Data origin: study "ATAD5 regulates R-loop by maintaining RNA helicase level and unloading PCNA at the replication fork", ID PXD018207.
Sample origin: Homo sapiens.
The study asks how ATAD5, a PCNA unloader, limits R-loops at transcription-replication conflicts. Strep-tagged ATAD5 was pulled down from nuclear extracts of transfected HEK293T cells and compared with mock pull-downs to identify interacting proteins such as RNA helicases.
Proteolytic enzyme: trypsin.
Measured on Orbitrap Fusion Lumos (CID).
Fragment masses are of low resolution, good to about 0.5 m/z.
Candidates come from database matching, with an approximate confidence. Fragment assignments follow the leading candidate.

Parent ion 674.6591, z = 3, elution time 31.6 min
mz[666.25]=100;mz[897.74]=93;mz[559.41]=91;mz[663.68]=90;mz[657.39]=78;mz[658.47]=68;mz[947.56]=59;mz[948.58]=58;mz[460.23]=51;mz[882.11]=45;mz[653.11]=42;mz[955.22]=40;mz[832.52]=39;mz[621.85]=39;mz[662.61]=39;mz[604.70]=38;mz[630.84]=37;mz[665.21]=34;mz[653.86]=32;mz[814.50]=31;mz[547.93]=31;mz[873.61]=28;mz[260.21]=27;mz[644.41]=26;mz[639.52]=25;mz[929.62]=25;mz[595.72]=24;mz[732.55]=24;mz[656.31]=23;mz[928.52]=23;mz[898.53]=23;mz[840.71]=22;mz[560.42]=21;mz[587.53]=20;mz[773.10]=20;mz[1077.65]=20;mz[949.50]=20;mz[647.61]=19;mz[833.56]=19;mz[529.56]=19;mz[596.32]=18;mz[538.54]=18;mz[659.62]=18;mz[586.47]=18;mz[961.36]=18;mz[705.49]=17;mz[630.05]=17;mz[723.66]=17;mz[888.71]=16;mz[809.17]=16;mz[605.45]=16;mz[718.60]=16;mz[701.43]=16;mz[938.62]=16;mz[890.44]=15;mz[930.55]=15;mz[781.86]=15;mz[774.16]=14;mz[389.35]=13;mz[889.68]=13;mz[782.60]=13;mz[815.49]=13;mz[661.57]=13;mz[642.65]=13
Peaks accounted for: 897.74 y15++; 559.41 y5; 947.56 y8; 460.23 y4; 882.11 b15++; 955.22 y16++; 832.52 y7; 604.70 y10++; 814.50 b7; 547.93 y9++; 260.21 y2; 929.62 b16-H2O++ or y8-H2O; 732.55 b12++; 928.52 b8; 840.71 y14++; 560.42 y5 isotope; 773.10 b13-H2O++; 833.56 y7 isotope; 538.54 b9++; 701.43 b6; 938.62 b16++; 781.86 b13++; 389.35 y3; 661.57 y11++
Candidate: LDNSRDLNM(+15.99)DC(+57.02)IVAEIK - firm
Modified residues: oxidation on M9 and carbamidomethylation on C11
Molecular formula: C82H140N24O31S2
Explained intensity: 41%
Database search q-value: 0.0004
Protein: Keratin, type II cuticular Hb3 (KRT83, P78385)
Taxon: Homo sapiens
Measured neutral mass: 2020.955 Da
Order not shown by the fragments: S4-D6, C11-I12